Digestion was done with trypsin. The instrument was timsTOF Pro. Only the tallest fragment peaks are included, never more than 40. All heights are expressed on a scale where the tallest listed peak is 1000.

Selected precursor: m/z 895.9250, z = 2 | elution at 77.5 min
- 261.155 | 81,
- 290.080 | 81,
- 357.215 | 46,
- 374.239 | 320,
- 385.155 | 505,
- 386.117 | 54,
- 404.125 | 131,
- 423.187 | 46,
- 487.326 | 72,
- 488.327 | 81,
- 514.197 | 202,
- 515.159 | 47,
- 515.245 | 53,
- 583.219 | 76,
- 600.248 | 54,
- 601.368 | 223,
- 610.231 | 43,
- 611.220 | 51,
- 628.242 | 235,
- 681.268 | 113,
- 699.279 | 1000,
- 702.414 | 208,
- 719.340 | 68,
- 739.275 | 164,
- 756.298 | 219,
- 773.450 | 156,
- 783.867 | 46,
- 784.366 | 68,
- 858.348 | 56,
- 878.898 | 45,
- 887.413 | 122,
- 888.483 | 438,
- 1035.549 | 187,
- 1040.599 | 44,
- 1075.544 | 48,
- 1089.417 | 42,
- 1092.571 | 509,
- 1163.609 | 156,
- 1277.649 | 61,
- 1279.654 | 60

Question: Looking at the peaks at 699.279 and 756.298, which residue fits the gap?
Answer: Here the gap is 57.019, a match for glycine (G) with its residue mass of 57.021.

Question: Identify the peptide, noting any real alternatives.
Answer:
1. (pyro)-QLC(cam)ENAGFDATNILNK - 0.99

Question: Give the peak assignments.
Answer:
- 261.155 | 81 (y_2),
- 290.080 | 81 (int(C(cam)E)),
- 357.215 | 46 (y_3-17),
- 374.239 | 320 (y_3),
- 385.155 | 505 (b_3),
- 386.117 | 54 (unknown),
- 404.125 | 131 (int(C(cam)EN)),
- 423.187 | 46 (unknown),
- 487.326 | 72 (y_4),
- 488.327 | 81 (unknown),
- 514.197 | 202 (b_4),
- 515.159 | 47 (unknown),
- 515.245 | 53 (unknown),
- 583.219 | 76 (unknown),
- 600.248 | 54 (a_5),
- 601.368 | 223 (y_5),
- 610.231 | 43 (b_5-18),
- 611.220 | 51 (b_5-17),
- 628.242 | 235 (b_5),
- 681.268 | 113 (b_6-18),
- 699.279 | 1000 (b_6),
- 702.414 | 208 (y_6),
- 719.340 | 68 (unknown),
- 739.275 | 164 (b_7-17),
- 756.298 | 219 (b_7),
- 773.450 | 156 (y_7),
- 783.867 | 46 (y_14^2+),
- 784.366 | 68 (y_14^2+ isotope),
- 858.348 | 56 (unknown),
- 878.898 | 45 (unknown),
- 887.413 | 122 (precursor-17^2+),
- 888.483 | 438 (y_8),
- 1035.549 | 187 (y_9),
- 1040.599 | 44 (unknown),
- 1075.544 | 48 (y_10-17),
- 1089.417 | 42 (unknown),
- 1092.571 | 509 (y_10),
- 1163.609 | 156 (y_11),
- 1277.649 | 61 (y_12),
- 1279.654 | 60 (unknown)